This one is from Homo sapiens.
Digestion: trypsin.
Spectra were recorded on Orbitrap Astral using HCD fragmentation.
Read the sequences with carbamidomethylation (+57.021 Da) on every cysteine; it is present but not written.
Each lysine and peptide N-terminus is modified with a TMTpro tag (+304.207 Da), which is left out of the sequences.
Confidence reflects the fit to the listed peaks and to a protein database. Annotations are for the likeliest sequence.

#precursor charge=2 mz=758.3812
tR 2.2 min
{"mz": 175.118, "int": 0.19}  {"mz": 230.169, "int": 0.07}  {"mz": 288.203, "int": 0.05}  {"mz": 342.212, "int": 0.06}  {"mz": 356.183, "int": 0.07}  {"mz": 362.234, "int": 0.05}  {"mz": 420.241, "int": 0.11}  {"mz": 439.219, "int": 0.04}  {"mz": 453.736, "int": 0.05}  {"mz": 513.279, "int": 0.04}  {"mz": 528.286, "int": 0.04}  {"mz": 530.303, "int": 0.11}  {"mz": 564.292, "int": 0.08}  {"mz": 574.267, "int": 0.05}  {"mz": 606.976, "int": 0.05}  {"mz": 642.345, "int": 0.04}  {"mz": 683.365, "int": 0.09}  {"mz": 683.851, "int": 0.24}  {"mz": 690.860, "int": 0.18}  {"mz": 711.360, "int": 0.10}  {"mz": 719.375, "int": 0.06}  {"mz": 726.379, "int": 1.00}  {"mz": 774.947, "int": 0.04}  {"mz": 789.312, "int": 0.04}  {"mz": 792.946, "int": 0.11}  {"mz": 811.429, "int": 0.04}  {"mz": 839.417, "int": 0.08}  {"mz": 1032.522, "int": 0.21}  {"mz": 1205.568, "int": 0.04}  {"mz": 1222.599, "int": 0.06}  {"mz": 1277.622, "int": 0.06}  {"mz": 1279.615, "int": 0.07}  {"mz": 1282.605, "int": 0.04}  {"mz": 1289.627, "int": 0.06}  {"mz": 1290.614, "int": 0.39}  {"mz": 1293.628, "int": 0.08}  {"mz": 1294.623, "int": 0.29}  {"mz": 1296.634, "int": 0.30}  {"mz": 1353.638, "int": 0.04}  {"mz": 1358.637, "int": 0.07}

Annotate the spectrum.
175.118 (y1), 288.203 (y2), 420.241 (b1), 513.279 (y4-17), 530.303 (y4), 564.292 (b3), 683.365 (a4), 711.360 (b4), 726.379 (prec-64^2), 811.429 (a5), 839.417 (b5), 1032.522 (y9-64)

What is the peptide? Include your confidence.
DSGFQM(ox)NQLR (near certain)

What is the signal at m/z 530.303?
The identity of the m/z 530.303 peak is y4: the last 4 residues (NQLR), charge 1+.

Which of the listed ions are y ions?
y1, y2 and y4.